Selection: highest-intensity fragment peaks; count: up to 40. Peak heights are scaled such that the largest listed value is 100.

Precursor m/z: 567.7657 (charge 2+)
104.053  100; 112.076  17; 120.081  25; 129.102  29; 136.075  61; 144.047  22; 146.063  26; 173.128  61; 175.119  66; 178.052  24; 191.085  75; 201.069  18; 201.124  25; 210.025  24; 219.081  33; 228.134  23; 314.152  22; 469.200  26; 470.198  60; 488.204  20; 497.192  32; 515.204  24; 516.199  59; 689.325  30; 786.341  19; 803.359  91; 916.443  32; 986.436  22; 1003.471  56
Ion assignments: y1 +R = 175.119 | y5 = 689.325 | y6 +N = 803.359 | y7 +L = 916.443 | y8 +S = 1003.471 | b2 +MS = 219.081 | y6-NH3 = 786.341 | y8-NH3 = 986.436 | b2-H2O = 201.069 | b3-H2O = 314.152 | a2 = 191.085 | internal SL-CO = 173.128 | internal SL = 201.124 | internal LN = 228.134 | M immonium = 104.053 | Y immonium = 136.075
Possible peptides:
1. MSLNTSYYR: 0.99
Chemical formula: C49H75N13O16S; Intensity explained: 65%; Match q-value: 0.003

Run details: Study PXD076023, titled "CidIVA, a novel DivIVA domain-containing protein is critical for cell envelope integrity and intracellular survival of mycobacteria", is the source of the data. Conditions of this sample: organism: Mycobacterium smegmatis; material: cell lysate immunoprecipitate; treatment: anti-FLAG pull-down; time: 12 h growth. Digestion was done with trypsin. Which instrument and fragmentation? orbitrap and HCD.